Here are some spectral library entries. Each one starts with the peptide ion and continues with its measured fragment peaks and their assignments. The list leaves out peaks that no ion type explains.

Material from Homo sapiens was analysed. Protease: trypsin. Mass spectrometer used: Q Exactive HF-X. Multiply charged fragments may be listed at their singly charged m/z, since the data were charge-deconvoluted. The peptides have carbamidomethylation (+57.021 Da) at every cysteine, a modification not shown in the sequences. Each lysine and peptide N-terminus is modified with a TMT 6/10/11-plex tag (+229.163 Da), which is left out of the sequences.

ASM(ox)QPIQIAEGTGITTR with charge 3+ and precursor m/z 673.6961
#1 101.07 [15] "imm(Q)"
#2 102.06 [7] "imm(E)"
#3 158.09 [8] "y1-NH3"
#4 175.12 [38] "y1"
#5 230.17 [100] "whole tag"
#6 339.20 [9] "QPI internal"
#7 517.26 [9] "b3-H2O"
#8 535.28 [23] "b3"
#9 599.34 [17] "b4-CH4SO"
#10 635.34 [9] "a4"
#11 663.33 [60] "b4"
#12 705.39 [18] "y7"
#13 834.43 [10] "y8"
#14 905.47 [18] "y9"
#15 1018.56 [10] "y10"
#16 1146.62 [9] "y11"
Est. probability: 0.99

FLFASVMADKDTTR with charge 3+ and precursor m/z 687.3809
#1 104.05 [6] "imm(M)"
#2 120.08 [37] "imm(F)"
#3 175.12 [30] "y1"
#4 230.17 [100] "whole tag"
#5 377.22 [20] "y3"
#6 377.24 [10] "b1"
#7 490.32 [9] "b2"
#8 637.39 [9] "b3"
#9 777.45 [9] "b5-H2O"
#10 795.46 [6] "b5"
#11 849.50 [27] "y5"
#12 1570.82 [6] "y12"
#13 1683.92 [30] "b11"
Est. probability: 0.99

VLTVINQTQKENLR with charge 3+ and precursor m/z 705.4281
#1 101.07 [6] "imm(Q)"
#2 102.06 [8] "imm(E)"
#3 175.12 [37] "y1"
#4 230.17 [100] "whole tag"
#5 288.20 [8] "y2"
#6 301.24 [27] "a1"
#7 329.24 [37] "b1"
#8 402.25 [11] "y3"
#9 442.32 [19] "b2"
#10 525.36 [7] "b3-H2O"
#11 543.37 [29] "b3"
#12 624.43 [9] "b4-H2O"
#13 642.44 [30] "b4"
#14 755.52 [14] "b5"
#15 1117.66 [9] "y7"
#16 1245.71 [7] "y8"
#17 1359.76 [11] "y9"
#18 1472.84 [14] "y10"
#19 1571.91 [6] "y11"
Est. probability: 0.99

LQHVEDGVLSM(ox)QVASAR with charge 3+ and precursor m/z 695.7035
#1 101.07 [4] "imm(Q)"
#2 110.07 [48] "imm(H)"
#3 158.09 [4] "y1-NH3"
#4 175.12 [15] "y1"
#5 230.17 [24] "whole tag"
#6 315.26 [4] "a1"
#7 333.19 [5] "y3"
#8 343.26 [10] "b1"
#9 404.23 [14] "y4"
#10 443.32 [3] "a2"
#11 471.31 [45] "b2"
#12 503.30 [9] "y5"
#13 580.38 [33] "a3"
#14 608.37 [100] "b3"
#15 614.33 [4] "y6-NH3"
#16 631.35 [11] "y6"
#17 679.45 [9] "a4"
#18 707.44 [25] "b4"
#19 714.39 [9] "y7-CH4SO"
#20 801.42 [29] "y8-CH4SO"
#21 836.48 [18] "b5"
#22 865.42 [7] "y8"
#23 914.51 [20] "y9-CH4SO"
#24 951.51 [26] "b6"
#25 978.51 [3] "y9"
#26 1008.53 [67] "b7"
#27 1070.60 [7] "y11-CH4SO"
#28 1079.61 [17] "a8"
#29 1107.60 [11] "b8"
#30 1185.63 [6] "y12-CH4SO"
#31 1314.67 [6] "y13-CH4SO"
Est. probability: 0.99